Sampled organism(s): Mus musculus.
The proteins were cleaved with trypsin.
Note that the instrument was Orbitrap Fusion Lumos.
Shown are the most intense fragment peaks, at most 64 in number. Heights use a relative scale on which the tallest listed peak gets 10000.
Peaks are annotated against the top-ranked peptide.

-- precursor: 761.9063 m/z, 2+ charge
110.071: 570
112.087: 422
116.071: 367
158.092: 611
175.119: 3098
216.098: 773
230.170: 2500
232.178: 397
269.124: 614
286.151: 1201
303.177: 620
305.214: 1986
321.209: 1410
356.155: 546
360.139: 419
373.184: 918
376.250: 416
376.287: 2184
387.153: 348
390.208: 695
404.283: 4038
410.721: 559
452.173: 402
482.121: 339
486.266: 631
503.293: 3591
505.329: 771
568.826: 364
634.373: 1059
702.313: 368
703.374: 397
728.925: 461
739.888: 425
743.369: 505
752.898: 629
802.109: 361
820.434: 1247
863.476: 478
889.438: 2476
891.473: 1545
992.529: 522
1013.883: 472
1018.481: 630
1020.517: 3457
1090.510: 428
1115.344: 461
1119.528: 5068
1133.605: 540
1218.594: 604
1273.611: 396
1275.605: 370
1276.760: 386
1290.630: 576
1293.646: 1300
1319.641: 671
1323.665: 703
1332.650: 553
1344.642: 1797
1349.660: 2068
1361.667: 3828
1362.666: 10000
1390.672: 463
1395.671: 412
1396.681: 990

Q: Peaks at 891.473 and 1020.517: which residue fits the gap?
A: It works out to 129.044, which fits glutamate (E) (residue mass 129.043).

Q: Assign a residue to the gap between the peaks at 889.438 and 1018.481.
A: The two peaks differ by 129.043; this matches glutamate (E), residue mass 129.043.

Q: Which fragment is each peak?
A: y1 +R 175.119, y2 +Q 303.177, y3 +S 390.208, y4 +L 503.293, y6 +AE 703.374, y8 +EG 889.438, y9 +E 1018.481, y10 +T 1119.528, b1 +(+304.21)-V 404.283, b2 +T 505.329, b3 +E 634.373, b5 +EG 820.434, b6 +A 891.473, b7 +E 1020.517, b8 +L 1133.605, y1-NH3 158.092, y2-NH3 286.151, y3-NH3 373.184, y4-NH3 486.266, y7-NH3 743.369, a1 376.287, a6 863.476, precursor-H2O²⁺ 752.898, int SQ 216.098, int TEE 360.139, int EEGA 387.153, immonium R-NH3 112.087, tag ion 305.214

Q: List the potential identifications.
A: (+304.21)-VTEEGAELSQR (very high, 99%)

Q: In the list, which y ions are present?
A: y1, y2, y3, y4, y6, y8, y9 and y10.